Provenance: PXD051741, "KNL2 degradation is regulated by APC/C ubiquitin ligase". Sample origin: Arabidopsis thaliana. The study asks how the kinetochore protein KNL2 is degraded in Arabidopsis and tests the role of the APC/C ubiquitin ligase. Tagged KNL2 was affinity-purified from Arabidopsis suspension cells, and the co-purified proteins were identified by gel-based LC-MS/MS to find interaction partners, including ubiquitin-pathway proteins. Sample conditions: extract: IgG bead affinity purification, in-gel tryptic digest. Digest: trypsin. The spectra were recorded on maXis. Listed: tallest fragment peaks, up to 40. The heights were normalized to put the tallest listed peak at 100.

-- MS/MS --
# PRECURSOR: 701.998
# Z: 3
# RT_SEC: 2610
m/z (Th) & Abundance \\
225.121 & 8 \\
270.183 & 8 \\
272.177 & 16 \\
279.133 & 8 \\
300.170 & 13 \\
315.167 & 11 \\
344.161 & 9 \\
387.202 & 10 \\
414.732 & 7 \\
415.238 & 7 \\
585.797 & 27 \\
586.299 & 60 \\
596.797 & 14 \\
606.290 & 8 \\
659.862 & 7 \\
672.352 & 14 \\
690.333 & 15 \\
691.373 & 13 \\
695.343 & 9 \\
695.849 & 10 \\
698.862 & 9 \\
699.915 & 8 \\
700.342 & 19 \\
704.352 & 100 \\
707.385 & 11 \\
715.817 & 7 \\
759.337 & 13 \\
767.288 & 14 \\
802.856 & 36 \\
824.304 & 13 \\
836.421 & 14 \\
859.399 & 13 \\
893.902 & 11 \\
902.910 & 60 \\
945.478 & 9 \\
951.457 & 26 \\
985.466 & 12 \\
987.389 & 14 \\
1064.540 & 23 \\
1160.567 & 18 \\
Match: LWSLSSGDC[Carbamidomethyl]IHELSNSGNK
Est. probability: 90%
PTMs: carbamidomethylation on C9
Elemental formula: C88H138N26O32S
Theoretical neutral mass: 2102.9691 Da
Intensity explained: 30%
Backbone bonds with an ion: 8 of 18
Peaks accounted for: y6 (606.290), y9 (985.466), y13++ (715.817), y14++ (759.337), y15++ (802.856), y16++ (859.399), y17++ (902.910), b2 (300.170), b3 (387.202), b16++ (893.902), a2 (272.177), internal LSN (315.167)